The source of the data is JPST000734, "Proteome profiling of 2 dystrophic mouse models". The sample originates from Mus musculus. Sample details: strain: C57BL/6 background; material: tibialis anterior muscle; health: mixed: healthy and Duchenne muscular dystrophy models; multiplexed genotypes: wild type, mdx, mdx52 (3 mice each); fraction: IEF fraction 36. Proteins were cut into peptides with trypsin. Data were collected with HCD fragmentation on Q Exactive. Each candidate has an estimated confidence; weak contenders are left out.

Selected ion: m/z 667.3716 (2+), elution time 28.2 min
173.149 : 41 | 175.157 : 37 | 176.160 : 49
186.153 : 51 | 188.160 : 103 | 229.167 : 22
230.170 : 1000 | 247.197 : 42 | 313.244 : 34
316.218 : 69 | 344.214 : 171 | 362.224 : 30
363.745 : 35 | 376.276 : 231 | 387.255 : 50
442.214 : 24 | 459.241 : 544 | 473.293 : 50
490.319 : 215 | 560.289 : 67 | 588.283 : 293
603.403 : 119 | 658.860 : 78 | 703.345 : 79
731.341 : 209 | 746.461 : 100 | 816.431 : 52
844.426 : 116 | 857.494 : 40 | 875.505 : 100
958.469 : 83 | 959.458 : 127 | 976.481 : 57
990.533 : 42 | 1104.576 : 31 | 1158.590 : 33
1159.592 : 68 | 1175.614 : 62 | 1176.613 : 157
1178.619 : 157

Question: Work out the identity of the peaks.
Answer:
376.276 → y1+
490.319 → y2+
603.403 → y3+
746.461 → y4+
875.505 → y5+
990.533 → y6+
344.214 → b1+
459.241 → b2+
588.283 → b3+
731.341 → b4+
844.426 → b5+
958.469 → b6+
473.293 → y2-NH3+
857.494 → y5-H2O+
442.214 → b2-NH3+
316.218 → a1+
560.289 → a3+
703.345 → a4+
816.431 → a5+
658.860 → prec-NH3++
230.170 → whole tag

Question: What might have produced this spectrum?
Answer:
1. [+229.1629]-NDEE[+14.0157]LNK[+229.1629]	90%